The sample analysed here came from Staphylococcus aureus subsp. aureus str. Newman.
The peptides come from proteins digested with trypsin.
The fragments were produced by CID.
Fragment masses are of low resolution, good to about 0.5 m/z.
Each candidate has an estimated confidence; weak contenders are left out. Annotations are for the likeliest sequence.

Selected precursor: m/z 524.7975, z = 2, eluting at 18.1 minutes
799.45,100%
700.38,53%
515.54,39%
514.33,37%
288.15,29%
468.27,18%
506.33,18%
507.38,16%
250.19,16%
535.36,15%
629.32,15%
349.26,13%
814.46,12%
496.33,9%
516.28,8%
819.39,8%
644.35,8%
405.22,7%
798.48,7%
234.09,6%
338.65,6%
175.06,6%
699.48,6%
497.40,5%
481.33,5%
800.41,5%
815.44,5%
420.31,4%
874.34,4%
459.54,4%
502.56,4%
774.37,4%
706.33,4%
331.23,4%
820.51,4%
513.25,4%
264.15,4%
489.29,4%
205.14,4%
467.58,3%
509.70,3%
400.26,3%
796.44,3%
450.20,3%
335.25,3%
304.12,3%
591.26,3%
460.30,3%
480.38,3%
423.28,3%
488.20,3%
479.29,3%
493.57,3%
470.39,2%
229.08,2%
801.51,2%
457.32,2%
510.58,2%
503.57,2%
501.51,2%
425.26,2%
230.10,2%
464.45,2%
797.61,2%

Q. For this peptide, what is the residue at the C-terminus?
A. Arginine, i.e. R.

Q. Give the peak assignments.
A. b2 at 250.19, b3-H2O at 331.23, b3 at 349.26, y4 at 400.26, b4 at 420.31, y9²⁺ at 468.27, y5-H2O at 496.33, y5 at 514.33, p-H2O²⁺ at 515.54, b5 at 535.36, y6 at 629.32, y7 at 700.38, y8 at 799.45, y8 isotope at 800.41

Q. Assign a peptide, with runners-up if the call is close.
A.
1. LK[Label:13C(6)15N(2)]VADNSGAR[Label:13C(6)15N(4)] (0.99)